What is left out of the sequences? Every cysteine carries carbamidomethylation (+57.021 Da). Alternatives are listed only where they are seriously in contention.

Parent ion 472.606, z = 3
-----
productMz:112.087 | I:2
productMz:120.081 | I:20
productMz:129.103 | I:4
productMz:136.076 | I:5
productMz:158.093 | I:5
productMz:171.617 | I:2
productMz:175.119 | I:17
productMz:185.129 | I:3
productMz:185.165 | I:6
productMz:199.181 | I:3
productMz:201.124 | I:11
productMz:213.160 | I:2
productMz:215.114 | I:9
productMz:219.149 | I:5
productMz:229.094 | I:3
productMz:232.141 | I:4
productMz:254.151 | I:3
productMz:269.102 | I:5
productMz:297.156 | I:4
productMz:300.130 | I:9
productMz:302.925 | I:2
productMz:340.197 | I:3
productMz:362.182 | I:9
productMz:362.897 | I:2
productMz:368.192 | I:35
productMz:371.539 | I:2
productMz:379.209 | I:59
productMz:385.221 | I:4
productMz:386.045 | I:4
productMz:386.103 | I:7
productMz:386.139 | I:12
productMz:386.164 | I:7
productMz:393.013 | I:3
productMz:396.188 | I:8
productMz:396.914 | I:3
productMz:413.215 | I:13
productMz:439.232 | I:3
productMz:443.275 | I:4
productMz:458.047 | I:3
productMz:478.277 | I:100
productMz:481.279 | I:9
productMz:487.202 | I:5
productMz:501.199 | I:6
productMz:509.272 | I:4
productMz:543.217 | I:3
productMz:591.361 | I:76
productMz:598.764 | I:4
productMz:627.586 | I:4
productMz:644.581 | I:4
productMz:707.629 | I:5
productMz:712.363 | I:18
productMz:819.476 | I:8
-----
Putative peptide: LGGNALADIIVFGR
Estimated confidence: high, 99%
Modified residues: none | Matched intensity: 69% | Cleavages seen: 8 of 13 | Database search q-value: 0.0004 | Protein match: Urocanate reductase (FUT82_04145, A0A0B7GRK1) | Observed mass: 1414.796 Da | Residues the ladder does not order: L1-A5, L6-A7
Peaks accounted for: 175.119 (y1), 232.141 (y2), 379.209 (y3), 478.277 (y4), 591.361 (y5), 819.476 (y7), 413.215 (b5), 712.363 (b8), 158.093 (y1-NH3), 215.114 (y2-NH3), 362.182 (y3-NH3), 396.188 (b5-NH3), 509.272 (b6-NH3), 385.221 (a5), 185.129 (AL internal), 185.165 (IV-CO internal), 213.160 (IV internal), 229.094 (GGN internal), 300.130 (GGNA internal), 112.087 (immonium R-NH3), 120.081 (immonium F)

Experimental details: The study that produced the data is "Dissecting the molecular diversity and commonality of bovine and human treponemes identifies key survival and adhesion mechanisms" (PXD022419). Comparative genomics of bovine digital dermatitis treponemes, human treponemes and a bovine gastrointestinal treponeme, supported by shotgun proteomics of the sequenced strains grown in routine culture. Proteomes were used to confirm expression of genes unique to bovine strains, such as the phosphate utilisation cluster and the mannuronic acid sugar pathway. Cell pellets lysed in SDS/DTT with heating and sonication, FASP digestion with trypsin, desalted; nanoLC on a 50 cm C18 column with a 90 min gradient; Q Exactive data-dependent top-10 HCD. Conditions of this sample: organism: Treponema phagedenis; material: cell pellet. The protease used was trypsin. Instrument = Q Exactive.